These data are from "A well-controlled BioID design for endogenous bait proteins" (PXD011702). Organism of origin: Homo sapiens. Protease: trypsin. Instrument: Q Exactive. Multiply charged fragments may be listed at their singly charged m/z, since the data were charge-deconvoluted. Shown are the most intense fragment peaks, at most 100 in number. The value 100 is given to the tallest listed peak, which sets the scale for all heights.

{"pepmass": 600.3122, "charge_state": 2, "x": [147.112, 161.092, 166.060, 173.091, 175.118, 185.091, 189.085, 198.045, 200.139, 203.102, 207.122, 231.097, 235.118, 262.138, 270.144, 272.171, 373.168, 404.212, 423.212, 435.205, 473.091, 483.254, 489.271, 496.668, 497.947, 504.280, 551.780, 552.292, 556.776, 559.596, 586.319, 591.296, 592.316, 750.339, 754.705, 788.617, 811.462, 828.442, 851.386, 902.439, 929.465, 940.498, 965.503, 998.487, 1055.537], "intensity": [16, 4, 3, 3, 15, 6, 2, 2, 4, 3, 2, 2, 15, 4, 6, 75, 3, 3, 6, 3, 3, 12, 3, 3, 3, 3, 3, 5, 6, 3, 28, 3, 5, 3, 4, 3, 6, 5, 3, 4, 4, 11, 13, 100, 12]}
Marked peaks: 147.112 = y1 +K, 489.271 = y5, 586.319 = y6 +P, 828.442 = y8 +EL, 965.503 = y9 +H, 483.254 = y9²⁺, 551.780 = y10²⁺ +H, 235.118 = b2 +PH, 207.122 = a2, 591.296 = parent-H2O²⁺
Match: PHHELPPGSTK
Estimated confidence: near certain
Chemical formula: C53H82N16O16 | Calculated mass: 1198.6095 Da | Precursor error: +0.3 ppm | Explained intensity: 24% | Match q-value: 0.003 | Source protein: Cellular tumor antigen p53 (TP53, P04637) | Location: 295-305 | Taxon: Homo sapiens | Precursor neutral mass: 1198.610 Da | Peptide ends: one end was not made by the enzyme